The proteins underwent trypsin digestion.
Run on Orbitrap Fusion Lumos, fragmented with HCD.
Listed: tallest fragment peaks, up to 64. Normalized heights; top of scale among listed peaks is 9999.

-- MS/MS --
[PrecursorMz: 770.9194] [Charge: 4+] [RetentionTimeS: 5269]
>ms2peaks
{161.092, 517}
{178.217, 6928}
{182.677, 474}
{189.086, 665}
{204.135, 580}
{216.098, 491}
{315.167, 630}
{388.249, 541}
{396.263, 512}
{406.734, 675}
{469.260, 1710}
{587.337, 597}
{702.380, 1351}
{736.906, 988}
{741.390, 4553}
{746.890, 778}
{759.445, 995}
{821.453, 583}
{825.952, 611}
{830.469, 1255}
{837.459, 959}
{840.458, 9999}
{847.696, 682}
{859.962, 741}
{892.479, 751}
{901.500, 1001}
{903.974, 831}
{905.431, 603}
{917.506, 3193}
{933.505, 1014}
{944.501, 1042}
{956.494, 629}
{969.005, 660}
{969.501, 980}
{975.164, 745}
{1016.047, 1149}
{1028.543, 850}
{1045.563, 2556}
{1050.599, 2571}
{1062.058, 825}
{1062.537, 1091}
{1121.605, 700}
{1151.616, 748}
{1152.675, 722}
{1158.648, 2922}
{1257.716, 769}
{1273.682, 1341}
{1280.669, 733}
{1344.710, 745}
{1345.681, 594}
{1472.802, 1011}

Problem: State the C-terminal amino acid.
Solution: Lysine, written K.

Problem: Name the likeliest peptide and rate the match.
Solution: VALRGEDVPLTEQTVSQVLQSAK(gg)EQIK, probability 98%

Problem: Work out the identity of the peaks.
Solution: 216.098 [internal SQ] | 315.167 [internal VSQ] | 388.249 [y3] | 406.734 [y6-18^2] | 469.260 [b9^2] | 736.906 [y12^2] | 741.390 [b7] | 746.890 [b14-17^2] | 759.445 [y5] | 830.469 [y6] | 840.458 [b8] | 892.479 [y15-17^2] | 903.974 [b17-17^2] | 917.506 [y7] | 956.494 [y16-18^2] | 1016.047 [y17^2] | 1028.543 [y8-17] | 1045.563 [y8] | 1050.599 [b10] | 1158.648 [y9] | 1257.716 [y10] | 1273.682 [b23-18^2] | 1280.669 [b12] | 1472.802 [y12]

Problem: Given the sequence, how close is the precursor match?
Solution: The m/z calculates to 770.9201, so the error is -0.9 ppm.

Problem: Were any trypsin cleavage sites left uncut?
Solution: The count is 1, after R4.